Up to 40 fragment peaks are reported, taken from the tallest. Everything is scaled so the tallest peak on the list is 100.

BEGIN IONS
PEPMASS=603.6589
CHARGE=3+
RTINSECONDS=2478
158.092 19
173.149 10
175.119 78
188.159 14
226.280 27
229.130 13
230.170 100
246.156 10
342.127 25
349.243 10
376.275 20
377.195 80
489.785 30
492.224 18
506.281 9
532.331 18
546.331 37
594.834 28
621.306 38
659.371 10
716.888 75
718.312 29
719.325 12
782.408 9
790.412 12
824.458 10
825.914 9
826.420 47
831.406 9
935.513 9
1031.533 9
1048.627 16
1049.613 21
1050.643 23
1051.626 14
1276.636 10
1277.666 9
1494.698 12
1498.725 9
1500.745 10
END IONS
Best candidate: [+229.1629]-FEDK[+229.1629]LPEDMAR (confident)
Modified residues: a TMT 6/10/11-plex tag on the N-terminus and a TMT 6/10/11-plex tag on K4
Molecular formula: C74[13C]8H131N17[15N]2O24S
Source protein: Serine/threonine-protein kinase MRCK beta (CDC42BPB, Q9Y5S2)
Protein positions: 168-178
Neutral mass: 1807.955 Da
Residues whose order the peaks leave open: F1-E2, P6-E7
Matched peaks: 158.09: y1-NH3 | 175.12: y1 | 229.13: y2-NH3 | 230.17: tag ion | 246.16: y2 | 342.13: internal-PED | 349.24: a1 | 377.20: y3 | 489.79: b4^2+ | 492.22: y4 | 506.28: b2 | 546.33: b5^2+ | 594.83: y8^2+ | 621.31: b3 | 659.37: b7^2+ | 716.89: b8^2+ | 718.31: y6 | 782.41: b9^2+ | 831.41: y7

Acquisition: The sample is from Homo sapiens. The sample: strain: SaOS-2; material: osteosarcoma cells; tmt mix: MST4 overexpression and empty vector control, three replicates each. Enzyme: trypsin. Precursors were fragmented using HCD; instrument: Orbitrap Fusion.